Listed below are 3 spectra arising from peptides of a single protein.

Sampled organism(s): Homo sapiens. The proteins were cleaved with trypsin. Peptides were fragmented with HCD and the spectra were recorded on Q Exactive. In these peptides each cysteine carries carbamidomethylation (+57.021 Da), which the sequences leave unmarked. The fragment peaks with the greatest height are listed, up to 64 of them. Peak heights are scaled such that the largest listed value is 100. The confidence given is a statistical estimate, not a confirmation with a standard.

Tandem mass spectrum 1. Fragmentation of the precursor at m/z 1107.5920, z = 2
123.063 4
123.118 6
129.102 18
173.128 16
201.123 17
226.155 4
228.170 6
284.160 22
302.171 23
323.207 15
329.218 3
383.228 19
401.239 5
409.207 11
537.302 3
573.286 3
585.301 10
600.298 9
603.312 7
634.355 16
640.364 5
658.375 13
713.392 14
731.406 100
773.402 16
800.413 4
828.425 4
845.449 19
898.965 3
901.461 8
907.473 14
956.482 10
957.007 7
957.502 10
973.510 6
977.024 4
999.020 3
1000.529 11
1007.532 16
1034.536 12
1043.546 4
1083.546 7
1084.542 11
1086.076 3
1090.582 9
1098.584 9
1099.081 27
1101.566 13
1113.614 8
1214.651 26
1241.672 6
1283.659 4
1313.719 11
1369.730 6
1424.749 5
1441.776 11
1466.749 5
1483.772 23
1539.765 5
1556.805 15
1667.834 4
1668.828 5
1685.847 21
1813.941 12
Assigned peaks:
y3	409.207
y4	537.302
y5	634.355
y6	731.406
y7	845.449
y8	973.510
y9	1101.566
y10	1214.651
y11	1313.719
y12	1441.776
y13	1556.805
y14	1685.847
y15	1813.941
y15^2+	907.473
y16^2+	957.007
y17^2+	1007.532
b2	201.123
b3	302.171
b4	401.239
b6	658.375
b7	773.402
b8	901.461
b9	1000.529
b10	1113.614
b11	1241.672
b12	1369.730
b13	1483.772
b17^2+	977.024
b18^2+	1034.536
y1-18	129.102
y6-18	713.392
y7-17	828.425
y8-17	956.482
y9-17	1084.542
y12-17	1424.749
y13-17	1539.765
y14-18	1667.834
y14-17	1668.828
y15-17^2+	898.965
y17-17^2+	999.020
b3-18	284.160
b4-18	383.228
b6-18	640.364
b13-17	1466.749
a2	173.128
p-18^2+	1098.584
p-17^2+	1099.081
int PK	226.155
int VK	228.170
int PPK	323.207
int TVK	329.218
int PPKFD	585.301
y16^2+ isotope	957.502
First choice: TVTVKEDQVLQQNPPKFDK [0.99]

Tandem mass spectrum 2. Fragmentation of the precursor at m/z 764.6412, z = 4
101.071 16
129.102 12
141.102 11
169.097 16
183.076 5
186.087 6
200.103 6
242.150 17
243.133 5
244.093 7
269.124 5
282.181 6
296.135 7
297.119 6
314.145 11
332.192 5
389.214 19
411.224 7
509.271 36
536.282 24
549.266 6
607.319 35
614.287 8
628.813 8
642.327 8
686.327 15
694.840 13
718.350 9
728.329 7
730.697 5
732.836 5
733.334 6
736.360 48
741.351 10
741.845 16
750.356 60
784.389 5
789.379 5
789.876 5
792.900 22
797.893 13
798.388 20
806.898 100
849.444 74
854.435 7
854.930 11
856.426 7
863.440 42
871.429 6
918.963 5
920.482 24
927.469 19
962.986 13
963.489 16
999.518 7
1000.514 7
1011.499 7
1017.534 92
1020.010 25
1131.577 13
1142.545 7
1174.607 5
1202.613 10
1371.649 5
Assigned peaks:
y3	332.192
y4	389.214
y5	536.282
y6	607.319
y7	736.360
y8	849.444
y9	920.482
y10	1017.534
y10^2+	509.271
y11	1131.577
y12	1202.613
b6	614.287
b7	728.329
b8	856.426
b12^2+	628.813
b13	1371.649
b13^2+	686.327
b14^2+	750.356
b15^2+	806.898
b16^2+	863.440
b17^2+	927.469
b18^2+	962.986
b18^3+	642.327
b19^2+	1020.010
y1-18	129.102
y7-18	718.350
y10-18	999.518
y10-17	1000.514
b14-18^2+	741.351
b14-17^2+	741.845
b15-18^2+	797.893
b15-17^2+	798.388
b16-18^2+	854.435
b16-17^2+	854.930
b17-17^2+	918.963
b19-17^2+	1011.499
int PA-28	141.102
int PA	169.097
int NA	186.087
int QA	200.103
int QI	242.150
int LE	243.133
int DQ	244.093
int PAL	282.181
int QAN	314.145
int PALE	411.224
Imm-Q	101.071
b18^2+ isotope	963.489
First choice: KDNANANKGTLEDQIIQANPALEAFGNAK [0.99]

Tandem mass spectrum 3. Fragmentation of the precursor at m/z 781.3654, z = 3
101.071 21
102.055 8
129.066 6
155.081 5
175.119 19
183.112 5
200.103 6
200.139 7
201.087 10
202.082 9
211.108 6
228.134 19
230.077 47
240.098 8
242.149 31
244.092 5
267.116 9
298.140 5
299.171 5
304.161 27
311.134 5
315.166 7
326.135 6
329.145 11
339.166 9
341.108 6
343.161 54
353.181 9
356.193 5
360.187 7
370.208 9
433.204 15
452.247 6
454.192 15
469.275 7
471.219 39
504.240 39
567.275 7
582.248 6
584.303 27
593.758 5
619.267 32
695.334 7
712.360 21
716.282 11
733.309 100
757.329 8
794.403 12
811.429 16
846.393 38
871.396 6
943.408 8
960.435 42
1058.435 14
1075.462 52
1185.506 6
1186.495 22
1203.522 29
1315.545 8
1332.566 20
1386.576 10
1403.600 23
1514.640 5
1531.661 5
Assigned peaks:
y1	175.119
y2	304.161
y3	433.204
y4	504.240
y5	619.267
y6	733.309
y7	846.393
y8	960.435
y9	1075.462
y10	1203.522
y11	1332.566
y12	1403.600
y13	1531.661
b2	230.077
b3	343.161
b4	471.219
b5	584.303
b6	712.360
b7	811.429
y6-17	716.282
y8-17	943.408
y9-17	1058.435
y10-18	1185.506
y10-17	1186.495
y11-17	1315.545
y12-17	1386.576
y13-17	1514.640
y13-18^2+	757.329
b3-17	326.135
b4-17	454.192
b5-17	567.275
b6-17	695.334
b7-17	794.403
a2	202.082
a3	315.166
int QA	200.103
int QV-28	200.139
int AE	201.087
int QV	228.134
int LQ	242.149
int QD	244.092
int VQA	299.171
int QAE-18	311.134
int QAE	329.145
int QVQ	356.193
int QLQ	370.208
int QLQV	469.275
Imm-Q	101.071
Imm-E	102.055
First choice: NDLQLQVQAEQDNLNDAEER [0.99]

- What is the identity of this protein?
  Myosin-6 (MYH6, P13533).